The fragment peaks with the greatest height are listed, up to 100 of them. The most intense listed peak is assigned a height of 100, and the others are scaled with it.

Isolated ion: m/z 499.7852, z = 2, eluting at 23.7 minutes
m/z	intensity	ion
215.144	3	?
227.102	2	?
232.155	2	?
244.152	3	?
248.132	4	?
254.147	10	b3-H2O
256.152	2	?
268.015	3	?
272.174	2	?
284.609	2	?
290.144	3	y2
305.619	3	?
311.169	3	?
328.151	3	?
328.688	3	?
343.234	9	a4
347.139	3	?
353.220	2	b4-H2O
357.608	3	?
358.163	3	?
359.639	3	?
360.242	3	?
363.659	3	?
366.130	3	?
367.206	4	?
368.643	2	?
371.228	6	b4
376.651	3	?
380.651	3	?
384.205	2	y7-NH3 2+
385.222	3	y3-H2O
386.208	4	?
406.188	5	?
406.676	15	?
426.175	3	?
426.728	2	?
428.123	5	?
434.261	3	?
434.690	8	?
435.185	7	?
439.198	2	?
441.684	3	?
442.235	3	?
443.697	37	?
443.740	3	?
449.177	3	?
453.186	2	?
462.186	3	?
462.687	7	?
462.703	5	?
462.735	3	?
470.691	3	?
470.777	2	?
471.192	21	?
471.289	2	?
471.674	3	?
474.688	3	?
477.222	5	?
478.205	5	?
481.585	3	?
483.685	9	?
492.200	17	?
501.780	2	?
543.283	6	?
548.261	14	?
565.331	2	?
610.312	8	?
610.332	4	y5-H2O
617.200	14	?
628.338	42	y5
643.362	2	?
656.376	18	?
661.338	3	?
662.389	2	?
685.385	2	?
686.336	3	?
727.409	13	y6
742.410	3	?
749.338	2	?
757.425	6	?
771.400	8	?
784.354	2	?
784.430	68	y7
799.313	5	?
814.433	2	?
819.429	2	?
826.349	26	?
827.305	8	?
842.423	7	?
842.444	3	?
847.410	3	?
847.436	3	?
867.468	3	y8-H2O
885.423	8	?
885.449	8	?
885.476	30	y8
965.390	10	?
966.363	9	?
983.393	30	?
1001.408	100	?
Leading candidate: LTGVQPLDR, 99%
Calculated monoisotopic mass: 997.5556 Da
Share of listed intensity explained: 25%
Bond coverage: 5 of 8
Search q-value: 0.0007
From protein: NAD(FAD)-utilizing dehydrogenase (CCNA_00674, A0A0H3C4C5)
Position in protein: 346-354
Species: Caulobacter vibrioides
Neutral mass: 997.556 Da
Stretches of unproven order: Q5-L7, D8-R9

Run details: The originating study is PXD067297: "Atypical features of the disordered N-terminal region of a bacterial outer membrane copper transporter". This sample is of Caulobacter vibrioides NA1000 origin. Periplasmic/OM extraction with Zwittergent, FASP digestion with trypsin or trypsin/Glu-C, nanoElute C18 column, timsTOF Pro PASEF, Mascot search. Recorded for this sample: strain: NA1000; medium: PYE. The proteins were cleaved with trypsin. The mass spectrometer was timsTOF Pro.